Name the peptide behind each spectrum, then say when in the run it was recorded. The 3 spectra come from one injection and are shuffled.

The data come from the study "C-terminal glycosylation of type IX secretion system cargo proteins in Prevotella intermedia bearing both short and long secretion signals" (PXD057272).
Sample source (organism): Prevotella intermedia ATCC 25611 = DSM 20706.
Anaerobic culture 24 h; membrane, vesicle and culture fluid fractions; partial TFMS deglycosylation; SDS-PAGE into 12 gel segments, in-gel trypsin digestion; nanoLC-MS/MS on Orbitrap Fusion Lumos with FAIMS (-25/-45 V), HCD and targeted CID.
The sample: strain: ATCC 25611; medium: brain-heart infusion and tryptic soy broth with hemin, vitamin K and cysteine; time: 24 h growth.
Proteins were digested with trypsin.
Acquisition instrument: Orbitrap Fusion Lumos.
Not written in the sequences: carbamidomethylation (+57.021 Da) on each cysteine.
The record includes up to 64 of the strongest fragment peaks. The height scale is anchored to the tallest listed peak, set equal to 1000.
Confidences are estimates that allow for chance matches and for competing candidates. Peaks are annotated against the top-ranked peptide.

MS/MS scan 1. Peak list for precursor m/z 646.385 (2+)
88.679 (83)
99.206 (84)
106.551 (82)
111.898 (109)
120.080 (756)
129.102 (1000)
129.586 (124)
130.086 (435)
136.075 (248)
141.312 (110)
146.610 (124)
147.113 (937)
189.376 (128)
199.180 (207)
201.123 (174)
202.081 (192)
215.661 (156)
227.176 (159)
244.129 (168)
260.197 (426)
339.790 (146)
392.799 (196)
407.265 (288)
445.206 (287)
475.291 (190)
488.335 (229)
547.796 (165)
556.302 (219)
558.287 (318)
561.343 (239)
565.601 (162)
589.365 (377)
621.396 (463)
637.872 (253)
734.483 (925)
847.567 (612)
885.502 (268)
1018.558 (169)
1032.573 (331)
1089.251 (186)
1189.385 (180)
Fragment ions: 120.08 = imm F; 129.10 = y1-H2O; 130.09 = y1-NH3; 147.11 = y1; 199.18 = internal II-CO; 202.08 = b2; 227.18 = internal II; 244.13 = internal DK; 260.20 = y2; 407.27 = y3; 445.21 = b4; 475.29 = internal ITLF; 488.34 = y8++; 558.29 = b5; 589.37 = y10++; 621.40 = y5; 637.87 = parent-NH3++; 734.48 = y6; 847.57 = y7; 885.50 = b8; 1032.57 = b9
Interpretation: NSDKIITLFIK
Probability correct: 99%
Recorded at 41.3 min

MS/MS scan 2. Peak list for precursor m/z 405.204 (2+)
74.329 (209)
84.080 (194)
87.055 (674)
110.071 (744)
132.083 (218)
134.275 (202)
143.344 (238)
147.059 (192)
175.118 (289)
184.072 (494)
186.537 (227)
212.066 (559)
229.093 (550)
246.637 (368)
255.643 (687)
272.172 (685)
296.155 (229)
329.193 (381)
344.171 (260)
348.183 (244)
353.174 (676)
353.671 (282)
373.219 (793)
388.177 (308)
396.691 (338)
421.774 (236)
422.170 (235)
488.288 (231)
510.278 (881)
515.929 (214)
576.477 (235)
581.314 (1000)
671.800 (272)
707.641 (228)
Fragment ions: 87.06 = a1; 110.07 = imm H; 175.12 = y1; 212.07 = b2-NH3; 229.09 = b2; 246.64 = y4-H2O++; 255.64 = y4++; 272.17 = y2; 348.18 = y6++; 373.22 = y3; 396.69 = parent-NH3++; 510.28 = y4; 581.31 = y5
Interpretation: NNAHTPR
Probability correct: 99%
Recorded at 16.5 min

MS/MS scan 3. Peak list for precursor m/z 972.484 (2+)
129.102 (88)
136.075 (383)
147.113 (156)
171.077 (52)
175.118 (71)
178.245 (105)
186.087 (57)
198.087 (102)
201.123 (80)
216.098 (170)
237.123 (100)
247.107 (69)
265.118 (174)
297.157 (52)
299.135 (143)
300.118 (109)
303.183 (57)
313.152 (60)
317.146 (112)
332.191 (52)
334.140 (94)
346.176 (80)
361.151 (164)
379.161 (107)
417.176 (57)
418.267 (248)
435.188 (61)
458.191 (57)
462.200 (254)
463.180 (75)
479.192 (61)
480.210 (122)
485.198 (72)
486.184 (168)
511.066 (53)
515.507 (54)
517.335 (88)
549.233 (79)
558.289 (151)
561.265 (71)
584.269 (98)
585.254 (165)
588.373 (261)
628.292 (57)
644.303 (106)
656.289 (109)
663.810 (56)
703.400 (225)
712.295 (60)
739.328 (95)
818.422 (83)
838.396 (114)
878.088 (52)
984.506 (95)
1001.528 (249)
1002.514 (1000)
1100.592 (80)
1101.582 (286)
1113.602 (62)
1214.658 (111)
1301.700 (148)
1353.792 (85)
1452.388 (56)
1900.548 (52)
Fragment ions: 129.10 = y1-H2O; 136.08 = imm Y; 147.11 = y1; 198.09 = internal TN-H2O; 201.12 = internal SI; 216.10 = internal TN; 237.12 = a2; 247.11 = b2-H2O; 265.12 = b2; 299.14 = internal TNT-H2O; 300.12 = internal PSD; 317.15 = internal TNT; 361.15 = b3-H2O; 379.16 = b3; 418.27 = y4; 462.20 = b4-H2O; 463.18 = b4-NH3; 480.21 = b4; 486.18 = internal PSDN[Deamidated]A; 517.34 = y5; 585.25 = internal PSDN[Deamidated]AV; 588.37 = y6; 703.40 = y7; 712.30 = b6-H2O; 818.42 = y8; 984.51 = y10-H2O; 1002.51 = y10; 1101.58 = y11; 1214.66 = y12; 1301.70 = y13
Interpretation: YTNTYSIVPSDN[Deamidated]AVATVK
Probability correct: 99%
Recorded at 40.5 min